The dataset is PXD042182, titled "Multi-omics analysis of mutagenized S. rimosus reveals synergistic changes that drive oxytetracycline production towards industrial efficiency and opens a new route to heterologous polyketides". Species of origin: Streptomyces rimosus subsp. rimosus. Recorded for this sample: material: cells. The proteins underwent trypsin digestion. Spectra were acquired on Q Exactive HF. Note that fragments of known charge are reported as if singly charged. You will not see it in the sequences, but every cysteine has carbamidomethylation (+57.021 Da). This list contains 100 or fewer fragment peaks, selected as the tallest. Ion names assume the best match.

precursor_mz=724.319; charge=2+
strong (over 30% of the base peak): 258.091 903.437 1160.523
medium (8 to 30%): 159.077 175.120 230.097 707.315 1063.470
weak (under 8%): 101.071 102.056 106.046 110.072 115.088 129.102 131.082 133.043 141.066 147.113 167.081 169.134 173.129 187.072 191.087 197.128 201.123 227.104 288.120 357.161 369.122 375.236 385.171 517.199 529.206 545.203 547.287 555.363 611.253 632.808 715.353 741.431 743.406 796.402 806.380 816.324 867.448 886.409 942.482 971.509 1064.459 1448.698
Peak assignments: 175.120 y1 +R, 375.236 y3 +TV, 547.287 y5 +GD, 707.315 y6 +C, 806.380 y7 +V, 903.437 y8 +P, 1063.470 y9 +C, 1160.523 y10 +P, 159.077 b2 +TG, 288.120 b3 +E, 385.171 b4 +P, 545.203 b5 +C, 886.409 y8-NH3, 141.066 b2-H2O, 131.082 a2, 169.134 internal-PV-CO, 173.129 internal-TV-CO, 187.072 internal-GE, 197.128 internal-PV, 201.123 internal-TV, 227.104 internal-EP, 230.097 internal-PC-CO, 258.091 internal-PC, 357.161 internal-CPV, 529.206 internal-PVCGD, 102.056 immonium E, 133.043 immonium C(cam)
ID: TGEPCPVCGDTVR
Est. probability: 0.99
Modified residues: only the fixed ones; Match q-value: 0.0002; Protein: Formamidopyrimidine-DNA glycosylase-like protein (fpg1, A0ABY3YVV0); Taxon: Streptomyces rimosus; Neutral mass: 1446.623 Da